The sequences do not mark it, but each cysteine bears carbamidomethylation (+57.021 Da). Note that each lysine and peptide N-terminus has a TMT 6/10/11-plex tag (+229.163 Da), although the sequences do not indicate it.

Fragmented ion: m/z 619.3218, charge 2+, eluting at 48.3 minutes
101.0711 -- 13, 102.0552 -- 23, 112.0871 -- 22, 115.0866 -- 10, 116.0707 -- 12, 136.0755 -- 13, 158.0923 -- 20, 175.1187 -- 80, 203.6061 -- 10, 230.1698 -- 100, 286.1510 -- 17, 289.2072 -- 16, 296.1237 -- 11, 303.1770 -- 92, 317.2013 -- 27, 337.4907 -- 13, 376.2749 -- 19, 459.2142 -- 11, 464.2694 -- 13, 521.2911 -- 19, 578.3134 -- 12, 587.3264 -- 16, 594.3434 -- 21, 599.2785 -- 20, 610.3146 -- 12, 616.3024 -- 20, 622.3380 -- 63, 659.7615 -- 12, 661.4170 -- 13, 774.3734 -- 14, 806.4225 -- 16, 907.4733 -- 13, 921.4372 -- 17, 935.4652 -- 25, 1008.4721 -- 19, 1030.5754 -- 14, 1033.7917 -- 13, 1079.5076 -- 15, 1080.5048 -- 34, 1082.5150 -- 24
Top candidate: SFGTPSEQR [near certain, 99%]
Modifications: only the fixed ones
Molecular formula: C50[13C]4H85N14[15N]O18
Mass error: -0.9 ppm
Share of listed intensity explained: 71%
Bonds covered: 7 of 8
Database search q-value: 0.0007
Source protein: AP-5 complex subunit beta-1 (Ap5b1, Q3TAP4)
Residues: 136-144
Protein's organism: Mus musculus
Neutral mass: 1236.629 Da
Residues whose order the peaks leave open: P5-S6
Annotation:
175.1187  y1
303.1770  y2
616.3024  y5
774.3734  y7
921.4372  y8
317.2013  b1
464.2694  b2
521.2911  b3
622.3380  b4
806.4225  b6
935.4652  b7
158.0923  y1-NH3
286.1510  y2-NH3
599.2785  y5-NH3
289.2072  a1
594.3434  a4
907.4733  a7
610.3146  precursor-H2O++
101.0711  immonium Q
102.0552  immonium E
112.0871  immonium R-NH3
230.1698  intact tag

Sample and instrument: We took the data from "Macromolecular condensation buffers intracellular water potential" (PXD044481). The sample was obtained from Mus musculus. Conditions of this sample: material: primary lung fibroblasts; tmt channels: control, hypoosmotic, hyperosmotic, low temperature, high temperature (duplicates) mixed in one run. Proteins were digested with trypsin. Spectra were recorded on Q Exactive using HCD fragmentation.